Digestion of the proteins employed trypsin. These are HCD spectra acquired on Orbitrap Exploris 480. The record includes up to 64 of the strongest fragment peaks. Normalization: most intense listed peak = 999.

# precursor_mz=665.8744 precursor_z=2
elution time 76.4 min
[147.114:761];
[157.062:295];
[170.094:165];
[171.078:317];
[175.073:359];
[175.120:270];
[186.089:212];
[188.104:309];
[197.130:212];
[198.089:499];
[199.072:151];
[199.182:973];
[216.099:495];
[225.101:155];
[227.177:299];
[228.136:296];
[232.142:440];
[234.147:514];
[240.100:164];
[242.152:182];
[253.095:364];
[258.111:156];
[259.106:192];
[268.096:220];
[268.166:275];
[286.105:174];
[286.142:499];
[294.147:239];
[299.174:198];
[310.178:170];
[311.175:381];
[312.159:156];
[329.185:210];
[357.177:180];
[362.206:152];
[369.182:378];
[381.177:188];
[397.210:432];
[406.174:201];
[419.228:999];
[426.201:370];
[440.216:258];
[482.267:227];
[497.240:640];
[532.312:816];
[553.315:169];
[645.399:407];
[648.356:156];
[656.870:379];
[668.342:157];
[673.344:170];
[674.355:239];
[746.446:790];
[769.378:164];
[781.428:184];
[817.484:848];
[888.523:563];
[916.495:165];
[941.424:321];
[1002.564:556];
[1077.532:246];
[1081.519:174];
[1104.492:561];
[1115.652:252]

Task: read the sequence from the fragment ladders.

A neutral mass of 1329.734 Da follows from the precursor at m/z 665.8744 with charge 2+.

Reading from the C-terminal end, the y series starts at water plus a proton (19.018):
y1 147.114: +128.096 = K
y2 234.147: +87.033 = S
y3 362.206: +128.059 = Q
y4 419.228: +57.022 = G
y5 532.312: +113.084 = L/I
y6 645.399: +113.087 = L/I
y7 746.446: +101.047 = T
y8 817.484: +71.038 = A
y9 888.523: +71.039 = A
y10 1002.564: +114.041 = N
y11 1115.652: +113.088 = L/I
How far from the last y ion to MH+? 215.09 = a mass that would fit N + T, or Q + S

The b-ion series, read from the N-terminus, with a start of 1.007 (one proton):
b2 216.099: +215.092 = a mass that would fit N + T, or Q + S
b3 329.185: +113.086 = L/I

These steps get as far as <gap 215.092>LNAATLLGQSK, leaving the gaps open. L is written for L/I.

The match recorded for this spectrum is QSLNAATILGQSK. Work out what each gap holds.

QS accounts for the 215.092 gap (calc. 215.091).
Its calculated mass is 1329.725 Da, and the precursor gives 1329.734.

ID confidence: 0.99
Annotated peaks: 419.23 y4, 199.18 int IL-CO, 817.48 y8, 532.31 y5, 746.45 y7, 147.11 y1, 497.24 b5-NH3, 888.52 y9, 1002.56 y10, 234.15 y2, 198.09 b2-H2O, 216.10 b2, 645.40 y6, 311.18 b3-H2O, 656.87 parent-H2O++, 426.20 b4-NH3, 188.10 a2, 227.18 int IL, 228.14 int LN, 1115.65 y11, 186.09 int NA, 329.19 b3, 299.17 int LNA, 781.43 b8-H2O, 668.34 b7-H2O, 312.16 b3-NH3, 362.21 y3, 199.07 b2-NH3